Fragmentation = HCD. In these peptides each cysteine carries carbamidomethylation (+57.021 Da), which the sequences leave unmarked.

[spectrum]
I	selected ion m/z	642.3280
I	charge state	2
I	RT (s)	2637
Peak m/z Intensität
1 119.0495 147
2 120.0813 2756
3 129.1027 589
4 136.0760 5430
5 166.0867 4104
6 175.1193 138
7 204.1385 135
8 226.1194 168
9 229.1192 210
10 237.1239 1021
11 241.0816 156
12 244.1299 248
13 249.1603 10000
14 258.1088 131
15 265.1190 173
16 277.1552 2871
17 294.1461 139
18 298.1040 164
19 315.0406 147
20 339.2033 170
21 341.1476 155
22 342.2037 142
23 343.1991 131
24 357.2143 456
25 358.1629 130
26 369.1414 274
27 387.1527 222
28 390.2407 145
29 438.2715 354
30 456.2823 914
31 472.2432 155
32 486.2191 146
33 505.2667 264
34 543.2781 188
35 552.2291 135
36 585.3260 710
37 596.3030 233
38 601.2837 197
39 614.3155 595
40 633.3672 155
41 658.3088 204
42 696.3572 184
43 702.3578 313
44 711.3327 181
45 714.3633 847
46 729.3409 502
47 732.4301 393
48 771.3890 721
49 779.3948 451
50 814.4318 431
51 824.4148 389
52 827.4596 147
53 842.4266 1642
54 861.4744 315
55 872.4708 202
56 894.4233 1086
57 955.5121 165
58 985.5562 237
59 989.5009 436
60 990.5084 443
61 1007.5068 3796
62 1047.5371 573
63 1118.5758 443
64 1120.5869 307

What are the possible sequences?
YILDKVEEGAF
Estimated confidence: 99%

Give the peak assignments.
249.1603	a2
136.0760	Imm-Y
166.0867	y1
1007.5068	y9
277.1552	b2
120.0813	Imm-F
894.4233	y8
237.1239	y2
456.2823	int LDKV
1047.5371	b9
357.2143	int LDK
779.3948	y7
990.5084	b8
1118.5758	b10
989.5009	y9-H2O
732.4301	b6
861.4744	b7
1120.5869	y10
505.2667	b4
244.1299	int DK
387.1527	int EEGA
229.1192	int LD
633.3672	b5
472.2432	int DKVE
390.2407	b3
342.2037	int ILD
294.1461	y3
552.2291	y5
258.1088	int EGA
343.1991	int DKV
358.1629	int VEE

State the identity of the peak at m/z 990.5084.
The peak at m/z 990.5084 is b8: the first 8 residues (YILDKVEE), charge 1+.

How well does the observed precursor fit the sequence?
m/z calculated: 642.3295. Resulting error: -2.4 ppm.